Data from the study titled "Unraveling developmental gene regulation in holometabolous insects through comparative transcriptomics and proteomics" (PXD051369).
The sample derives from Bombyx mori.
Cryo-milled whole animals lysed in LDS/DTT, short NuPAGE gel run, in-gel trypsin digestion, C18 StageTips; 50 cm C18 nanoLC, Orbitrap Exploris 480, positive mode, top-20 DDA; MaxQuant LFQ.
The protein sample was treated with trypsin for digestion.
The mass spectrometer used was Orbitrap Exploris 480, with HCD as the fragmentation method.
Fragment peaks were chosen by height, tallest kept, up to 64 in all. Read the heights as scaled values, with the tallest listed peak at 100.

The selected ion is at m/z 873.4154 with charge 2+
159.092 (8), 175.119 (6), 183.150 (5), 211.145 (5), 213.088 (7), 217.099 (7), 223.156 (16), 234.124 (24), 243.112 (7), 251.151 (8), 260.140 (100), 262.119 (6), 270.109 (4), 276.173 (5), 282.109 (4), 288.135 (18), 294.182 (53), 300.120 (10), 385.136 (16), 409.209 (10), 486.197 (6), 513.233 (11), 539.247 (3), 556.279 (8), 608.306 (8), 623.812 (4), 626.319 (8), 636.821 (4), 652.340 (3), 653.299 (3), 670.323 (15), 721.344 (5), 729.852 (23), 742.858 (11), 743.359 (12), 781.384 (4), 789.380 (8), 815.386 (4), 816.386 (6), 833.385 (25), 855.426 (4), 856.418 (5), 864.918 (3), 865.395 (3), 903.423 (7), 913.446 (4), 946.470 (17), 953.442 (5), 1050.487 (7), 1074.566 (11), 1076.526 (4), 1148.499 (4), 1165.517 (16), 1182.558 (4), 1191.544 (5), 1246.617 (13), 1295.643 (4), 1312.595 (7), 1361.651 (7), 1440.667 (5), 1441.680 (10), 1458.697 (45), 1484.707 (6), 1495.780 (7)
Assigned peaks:
- 213.088: int PD
- 234.124: int NF-CO
- 260.140: a2
- 262.119: int NF
- 270.109: int PDG
- 276.173: y2-H2O
- 288.135: b2
- 294.182: y2
- 385.136: int PDGD
- 409.209: y3
- 513.233: int PDGDK
- 539.247: y4-NH3
- 556.279: y4
- 623.812: y10++
- 626.319: int PDGDKL
- 653.299: y5-NH3
- 670.323: y5
- 721.344: y12-NH3++
- 729.852: y12++
- 833.385: y6
- 913.446: b8
- 946.470: y7
- 1074.566: y8
- 1246.617: y10
- 1361.651: y11
- 1441.680: y12-NH3
- 1458.697: y12
Best hit: [Delta:H(2)C(2)]-NFPDGDKLYNFDFK
Assignment confidence: fair, 80%
Also possible: something unlisted - speculative, 20%
Measured neutral mass: 1744.816 Da